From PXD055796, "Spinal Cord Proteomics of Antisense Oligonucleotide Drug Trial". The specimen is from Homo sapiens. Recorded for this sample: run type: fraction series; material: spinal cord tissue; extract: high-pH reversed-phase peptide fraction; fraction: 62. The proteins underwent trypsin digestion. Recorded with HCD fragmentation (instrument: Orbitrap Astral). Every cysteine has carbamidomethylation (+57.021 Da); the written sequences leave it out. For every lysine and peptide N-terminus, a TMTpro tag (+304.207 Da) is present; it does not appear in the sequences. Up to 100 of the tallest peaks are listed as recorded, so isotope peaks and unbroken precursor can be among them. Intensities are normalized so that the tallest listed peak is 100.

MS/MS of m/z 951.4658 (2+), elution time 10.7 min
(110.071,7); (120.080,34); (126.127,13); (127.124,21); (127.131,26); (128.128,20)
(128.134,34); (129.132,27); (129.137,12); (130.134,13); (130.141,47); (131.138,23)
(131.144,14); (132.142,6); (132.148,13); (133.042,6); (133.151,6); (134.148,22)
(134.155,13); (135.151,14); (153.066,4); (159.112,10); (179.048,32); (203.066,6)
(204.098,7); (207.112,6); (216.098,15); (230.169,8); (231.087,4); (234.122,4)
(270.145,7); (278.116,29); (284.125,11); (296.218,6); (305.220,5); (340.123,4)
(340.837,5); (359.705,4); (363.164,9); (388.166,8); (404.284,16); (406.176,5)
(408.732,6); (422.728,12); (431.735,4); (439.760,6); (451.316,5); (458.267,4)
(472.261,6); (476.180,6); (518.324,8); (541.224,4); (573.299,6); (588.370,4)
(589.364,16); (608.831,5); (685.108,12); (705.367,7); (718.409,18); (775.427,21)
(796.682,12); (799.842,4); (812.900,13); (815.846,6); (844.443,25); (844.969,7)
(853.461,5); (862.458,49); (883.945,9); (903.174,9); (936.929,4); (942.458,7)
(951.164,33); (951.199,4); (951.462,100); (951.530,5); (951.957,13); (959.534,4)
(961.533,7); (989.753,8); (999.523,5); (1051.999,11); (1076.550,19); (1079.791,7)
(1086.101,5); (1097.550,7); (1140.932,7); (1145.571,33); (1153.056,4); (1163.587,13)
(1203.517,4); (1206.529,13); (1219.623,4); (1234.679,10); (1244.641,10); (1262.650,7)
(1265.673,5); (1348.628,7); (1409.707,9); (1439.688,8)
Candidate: VNAEGSVDSVFSQVC (0.99)
Modifications: only the fixed ones
Monoisotopic mass: 1900.9161 Da
Mass error: +0.5 ppm
Intensity explained: 68%
Backbone bonds with an ion: 14 of 14
Protein: Adenylate kinase isoenzyme 1 (AK1, P00568)
Protein positions: 173-187
Species: Homo sapiens
Specificity: one end was not made by the enzyme
Order not fixed by the main ion series: none
Marked peaks:
- 951.462: p^2
- 862.458: b6
- 130.141: reporter
- 120.080: F immonium
- 128.134: reporter
- 1145.571: b9-H2O
- 179.048: y1
- 278.116: y2
- 129.132: reporter
- 127.131: reporter
- 844.443: b6-H2O
- 131.138: reporter
- 134.148: reporter
- 127.124: reporter
- 775.427: b5
- 128.128: reporter
- 1076.550: b8
- 718.409: b4
- 404.284: b1
- 589.364: b3
- 216.098: int(SQ)
- 131.144: reporter
- 135.151: reporter
- 132.148: reporter
- 1163.587: b9
- 134.155: reporter
- 126.127: reporter
- 951.957: p^2 isotope
- 130.134: reporter
- 129.137: reporter
- 1244.641: b10-H2O
- 363.164: int(FSQ)
- 1409.707: b11
- 388.166: y3-H2O
- 518.324: b2
- 942.458: p-H2O^2
- 1262.650: b10
- 961.533: b7
- 476.180: y4-NH3
- 132.142: reporter
- 203.066: int(DS)
- 133.042: C(cam) immonium
- 133.151: reporter
- 406.176: y3